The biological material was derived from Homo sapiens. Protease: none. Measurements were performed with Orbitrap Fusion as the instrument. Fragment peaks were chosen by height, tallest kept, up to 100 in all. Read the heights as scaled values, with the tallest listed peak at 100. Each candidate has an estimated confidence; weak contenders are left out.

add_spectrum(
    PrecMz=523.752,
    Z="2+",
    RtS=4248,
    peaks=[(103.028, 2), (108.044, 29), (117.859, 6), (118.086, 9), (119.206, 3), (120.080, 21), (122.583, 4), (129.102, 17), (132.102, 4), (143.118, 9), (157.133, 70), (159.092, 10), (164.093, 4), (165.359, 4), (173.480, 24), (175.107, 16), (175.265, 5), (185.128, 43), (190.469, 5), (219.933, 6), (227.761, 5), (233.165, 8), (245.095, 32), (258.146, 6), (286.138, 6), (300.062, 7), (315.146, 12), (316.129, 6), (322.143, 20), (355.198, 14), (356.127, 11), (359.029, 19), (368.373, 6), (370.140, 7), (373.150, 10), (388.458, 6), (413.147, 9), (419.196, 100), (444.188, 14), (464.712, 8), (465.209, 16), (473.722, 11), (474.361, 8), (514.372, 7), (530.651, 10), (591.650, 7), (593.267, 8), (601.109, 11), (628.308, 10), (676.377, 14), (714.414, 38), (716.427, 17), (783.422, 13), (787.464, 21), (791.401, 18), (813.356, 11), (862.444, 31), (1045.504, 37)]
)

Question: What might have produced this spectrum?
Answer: ALAGWEPM[+15.9949]GV
Chance of being right: 99%
Close rivals: none found

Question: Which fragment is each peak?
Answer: y1 = 118.086, y2 = 175.107, y3 = 322.143, y4 = 419.196, b2 = 185.128, b6 = 628.308, y3-CH4SO = 258.146, y4-CH4SO = 355.198, a2 = 157.133, internal AGW = 315.146, internal GWE = 373.150, internal AGWE = 444.188, imm(W) = 159.092

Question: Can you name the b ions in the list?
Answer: b2 and b6.

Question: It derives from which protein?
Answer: Aldehyde dehydrogenase family 16 member A1 (ALDH16A1, Q8IZ83), residues 159 to 168.

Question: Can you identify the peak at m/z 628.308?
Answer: The peak at m/z 628.308 belongs to b6, i.e. the first 6 residues (ALAGWE), charge 1+.

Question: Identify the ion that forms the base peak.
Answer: The peak at m/z 419.196 is assigned to y4, which represents the last 4 residues (PMGV), charge 1+.